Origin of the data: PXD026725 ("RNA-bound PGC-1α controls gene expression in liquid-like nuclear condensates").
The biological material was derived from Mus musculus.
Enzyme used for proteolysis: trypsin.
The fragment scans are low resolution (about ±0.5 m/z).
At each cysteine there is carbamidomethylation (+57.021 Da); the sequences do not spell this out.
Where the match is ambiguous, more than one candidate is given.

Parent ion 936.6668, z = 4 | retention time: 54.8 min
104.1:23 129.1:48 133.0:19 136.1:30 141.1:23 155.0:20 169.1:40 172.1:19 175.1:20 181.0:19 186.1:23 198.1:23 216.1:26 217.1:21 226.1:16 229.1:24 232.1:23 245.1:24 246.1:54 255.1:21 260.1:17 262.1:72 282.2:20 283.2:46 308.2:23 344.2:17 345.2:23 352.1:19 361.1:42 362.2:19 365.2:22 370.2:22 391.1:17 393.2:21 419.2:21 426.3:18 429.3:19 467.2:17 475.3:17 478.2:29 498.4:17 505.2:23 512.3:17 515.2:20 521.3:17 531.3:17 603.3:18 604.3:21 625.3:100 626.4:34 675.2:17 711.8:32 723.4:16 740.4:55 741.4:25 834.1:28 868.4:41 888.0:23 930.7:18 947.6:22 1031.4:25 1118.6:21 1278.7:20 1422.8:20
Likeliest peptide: MNVCVSKQPAIM[Oxidation]PGQSYGLEDGSCSYKDFSESR 0.98
Modified residues: oxidation on M12
Theoretical neutral mass: 3742.6372 Da
Mass error: +0.2 ppm
From protein: Heterogeneous nuclear ribonucleoprotein L (Hnrnpl, Q8R081)
Species: Mus musculus
Precursor neutral mass: 3742.638 Da
Labelled peaks:
104.1 23 immonium M
129.1 48 ?
133.0 19 ?
136.1 30 immonium Y
141.1 23 ?
155.0 20 ?
169.1 40 ?
172.1 19 ?
175.1 20 y1
181.0 19 ?
186.1 23 ?
198.1 23 ?
216.1 26 ?
217.1 21 ?
226.1 16 ?
229.1 24 b2-NH3
232.1 23 ?
245.1 24 y2-NH3
246.1 54 b2
255.1 21 ?
260.1 17 ?
262.1 72 y2
282.2 20 ?
283.2 46 ?
308.2 23 ?
344.2 17 ?
345.2 23 b3
352.1 19 ?
361.1 42 ?
362.2 19 ?
365.2 22 ?
370.2 22 ?
391.1 17 y3
393.2 21 ?
419.2 21 ?
426.3 18 ?
429.3 19 ?
467.2 17 ?
475.3 17 ?
478.2 29 y4
498.4 17 ?
505.2 23 b4
512.3 17 ?
515.2 20 ?
521.3 17 ?
531.3 17 ?
603.3 18 ?
604.3 21 b5
625.3 100 y5
626.4 34 y5 iso1
675.2 17 ?
711.8 32 y12^2+
723.4 16 ?
740.4 55 y6
741.4 25 y6 iso1
834.1 28 ?
868.4 41 y7
888.0 23 ?
930.7 18 ?
947.6 22 b8
1031.4 25 y8
1118.6 21 y9
1278.7 20 y10
1422.8 20 ?